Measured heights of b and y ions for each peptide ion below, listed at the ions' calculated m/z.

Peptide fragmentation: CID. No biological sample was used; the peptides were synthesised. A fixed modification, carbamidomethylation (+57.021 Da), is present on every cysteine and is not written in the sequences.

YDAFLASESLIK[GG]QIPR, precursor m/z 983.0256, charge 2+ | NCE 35
1790.932, Intensität 20 "b15"
1693.880, Intensität 549 "b14"
1580.796, Intensität 140 "b13"
1468.848, Intensität 130 "y12"
1452.737, Intensität 110 "b12"
1355.764, Intensität 509 "y11"
1284.727, Intensität 629 "y10"
1210.599, Intensität 170 "b11"
1197.695, Intensität 210 "y9"
1097.515, Intensität 130 "b10"
1068.652, Intensität 460 "y8"
901.494, Intensität 50 "y15^2+"
897.399, Intensität 310 "b8"
895.970, Intensität 70 "b15^2+"
868.536, Intensität 649 "y6"
847.443, Intensität 130 "b14^2+"
843.981, Intensität 180 "y14^2+"
808.462, Intensität 160 "y13^2+"
790.901, Intensität 70 "b13^2+"
768.356, Intensität 60 "b7"
755.452, Intensität 999 "y5"
734.928, Intensität 130 "y12^2+"
726.872, Intensität 40 "b12^2+"
681.324, Intensität 90 "b6"
678.386, Intensität 60 "y11^2+"
642.867, Intensität 30 "y10^2+"
610.287, Intensität 70 "b5"
599.351, Intensität 20 "y9^2+"
534.830, Intensität 20 "y8^2+"
513.314, Intensität 370 "y4"
497.203, Intensität 70 "b4"
385.256, Intensität 180 "y3"
350.135, Intensität 60 "b3"
279.098, Intensität 10 "b2"

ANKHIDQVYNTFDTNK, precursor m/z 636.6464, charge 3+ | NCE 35
1229.580, Intensität 30 "y10"
1183.585, Intensität 20 "b10"
1101.521, Intensität 110 "y9"
1069.542, Intensität 90 "b9"
1002.453, Intensität 699 "y8"
918.947, Intensität 20 "y15^2+"
906.479, Intensität 300 "b8"
881.413, Intensität 210 "b15^2+"
861.926, Intensität 90 "y14^2+"
839.389, Intensität 999 "y7"
824.392, Intensität 120 "b14^2+"
807.411, Intensität 120 "b7"
797.878, Intensität 110 "y13^2+"
773.868, Intensität 370 "b13^2+"
729.349, Intensität 50 "y12^2+"
725.346, Intensität 549 "y6"
716.354, Intensität 170 "b12^2+"
679.352, Intensität 300 "b6"
672.807, Intensität 100 "y11^2+"
642.820, Intensität 20 "b11^2+"
624.299, Intensität 809 "y5"
615.293, Intensität 380 "y10^2+"
592.296, Intensität 490 "b10^2+"
564.325, Intensität 290 "b5"
551.264, Intensität 80 "y9^2+"
535.275, Intensität 989 "b9^2+"
501.730, Intensität 90 "y8^2+"
477.230, Intensität 220 "y4"
453.743, Intensität 819 "b8^2+"
451.241, Intensität 40 "b4"
420.198, Intensität 40 "y7^2+"
404.209, Intensität 150 "b7^2+"
363.177, Intensität 60 "y6^2+"
362.203, Intensität 210 "y3"
340.180, Intensität 150 "b6^2+"
314.182, Intensität 30 "b3"
261.156, Intensität 60 "y2"
226.124, Intensität 50 "b4^2+"
186.087, Intensität 10 "b2"

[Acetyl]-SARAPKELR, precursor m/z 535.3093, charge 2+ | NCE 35
895.500, Intensität 150 "b8"
782.416, Intensität 799 "b7"
713.430, Intensität 170 "y6"
653.373, Intensität 240 "b6"
642.393, Intensität 170 "y5"
545.341, Intensität 10 "y4"
525.278, Intensität 30 "b5"
470.788, Intensität 90 "y8^2+"
448.253, Intensität 30 "b8^2+"
435.269, Intensität 50 "y7^2+"
428.225, Intensität 100 "b4"
417.246, Intensität 20 "y3"
391.711, Intensität 10 "b7^2+"
357.188, Intensität 130 "b3"
327.190, Intensität 10 "b6^2+"
321.700, Intensität 10 "y5^2+"
288.203, Intensität 999 "y2"
201.087, Intensität 10 "b2"
175.119, Intensität 150 "y1"

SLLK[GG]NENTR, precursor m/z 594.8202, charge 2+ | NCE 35
1014.521, Intensität 40 "b8"
988.517, Intensität 120 "y7"
913.474, Intensität 40 "b7"
875.433, Intensität 280 "y6"
799.431, Intensität 30 "b6"
670.388, Intensität 40 "b5"
633.295, Intensität 490 "y5"
556.345, Intensität 220 "b4"
551.304, Intensität 50 "y8^2+"
519.252, Intensität 120 "y4"
494.762, Intensität 999 "y7^2+"
438.220, Intensität 190 "y6^2+"
390.210, Intensität 100 "y3"
314.207, Intensität 60 "b3"
276.167, Intensität 50 "y2"
201.123, Intensität 90 "b2"
175.119, Intensität 20 "y1"

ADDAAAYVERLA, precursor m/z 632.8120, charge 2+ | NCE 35
1078.553, Intensität 10 "y10"
1062.485, Intensität 220 "b10"
963.526, Intensität 20 "y9"
906.384, Intensität 70 "b9"
892.489, Intensität 90 "y8"
821.452, Intensität 220 "y7"
777.341, Intensität 130 "b8"
750.414, Intensität 310 "y6"
678.273, Intensität 140 "b7"
597.293, Intensität 40 "y11^2+"
588.288, Intensität 460 "b11^2+"
587.351, Intensität 320 "y5"
539.780, Intensität 30 "y10^2+"
531.746, Intensität 999 "b10^2+"
515.210, Intensität 130 "b6"
488.283, Intensität 200 "y4"
482.267, Intensität 10 "y9^2+"
444.173, Intensität 90 "b5"
373.135, Intensität 50 "b4"
359.240, Intensität 90 "y3"
302.098, Intensität 40 "b3"
203.139, Intensität 30 "y2"

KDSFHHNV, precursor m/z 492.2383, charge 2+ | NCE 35
866.390, Intensität 60 "b7"
855.374, Intensität 239 "y7"
752.347, Intensität 253 "b6"
740.347, Intensität 164 "y6"
653.315, Intensität 30 "y5"
615.289, Intensität 253 "b5"
506.247, Intensität 75 "y4"
478.230, Intensität 45 "b4"
433.699, Intensität 999 "b7^2+"
428.191, Intensität 75 "y7^2+"
376.677, Intensität 104 "b6^2+"
370.677, Intensität 75 "y6^2+"
369.188, Intensität 224 "y3"
331.161, Intensität 30 "b3"
327.161, Intensität 15 "y5^2+"
308.148, Intensität 134 "b5^2+"
244.129, Intensität 45 "b2"
232.129, Intensität 134 "y2"

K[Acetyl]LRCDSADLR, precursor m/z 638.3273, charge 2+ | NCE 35
1101.536, Intensität 20 "b9"
988.452, Intensität 999 "b8"
715.356, Intensität 160 "b5"
561.299, Intensität 110 "y5"
496.733, Intensität 10 "y8^2+"
494.729, Intensität 10 "b8^2+"
288.203, Intensität 579 "y2"

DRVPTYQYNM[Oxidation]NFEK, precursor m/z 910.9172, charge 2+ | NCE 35
1674.722, Intensität 80 "b13"
1545.679, Intensität 80 "b12"
1450.631, Intensität 80 "y11"
1398.611, Intensität 40 "b11"
1284.568, Intensität 40 "b10"
1137.532, Intensität 80 "b9"
1023.489, Intensität 160 "b8"
961.408, Intensität 80 "y7"
860.426, Intensität 200 "b7"
853.404, Intensität 999 "y13^2+"
837.865, Intensität 40 "b13^2+"
798.345, Intensität 80 "y6"
773.343, Intensität 40 "b12^2+"
732.367, Intensität 120 "b6"
569.304, Intensität 40 "b5"
371.204, Intensität 40 "b3"